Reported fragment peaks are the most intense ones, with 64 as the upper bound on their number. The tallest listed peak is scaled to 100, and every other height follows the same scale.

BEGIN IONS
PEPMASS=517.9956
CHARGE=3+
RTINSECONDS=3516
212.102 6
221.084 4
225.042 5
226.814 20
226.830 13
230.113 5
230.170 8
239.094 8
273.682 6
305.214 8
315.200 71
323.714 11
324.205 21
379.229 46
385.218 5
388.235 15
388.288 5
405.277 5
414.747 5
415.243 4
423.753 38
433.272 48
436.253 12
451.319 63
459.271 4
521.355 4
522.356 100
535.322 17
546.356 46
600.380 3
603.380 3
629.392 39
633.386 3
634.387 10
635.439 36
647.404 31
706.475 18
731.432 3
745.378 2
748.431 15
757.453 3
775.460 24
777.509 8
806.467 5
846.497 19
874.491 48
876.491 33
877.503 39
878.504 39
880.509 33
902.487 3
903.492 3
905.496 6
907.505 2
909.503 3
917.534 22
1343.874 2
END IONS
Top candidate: [+304.2071]-QLTQAALAK[+304.2071]
How sure: 0.99
Mods: a TMTpro tag on the N-terminus and a TMTpro tag on K9
Elemental formula: C57[13C]14H124N14[15N]4O19
Monoisotopic mass: 1550.9641 Da
Precursor mass error: +0.5 ppm
Explained intensity: 45%
Backbone bonds with an ion: 8 of 8
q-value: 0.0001
Fragment matches: 212.102 (TQ-H2O internal) | 230.113 (TQ internal) | 305.214 (whole tag) | 405.277 (a(1)) | 433.272 (b(1)) | 451.319 (y(1)) | 522.356 (y(2)) | 546.356 (b(2)) | 629.392 (b(3)-H2O) | 635.439 (y(3)) | 647.404 (b(3)) | 706.475 (y(4)) | 757.453 (b(4)-H2O) | 775.460 (b(4)) | 777.509 (y(5)) | 846.497 (b(5)) | 917.534 (b(6))

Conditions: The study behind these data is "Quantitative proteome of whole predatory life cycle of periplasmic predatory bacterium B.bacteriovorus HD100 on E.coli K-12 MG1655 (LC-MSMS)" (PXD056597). The sample analysed here came from Bdellovibrio bacteriovorus HD100. The enzyme used for digestion was trypsin. The instrument used was Orbitrap Fusion Lumos.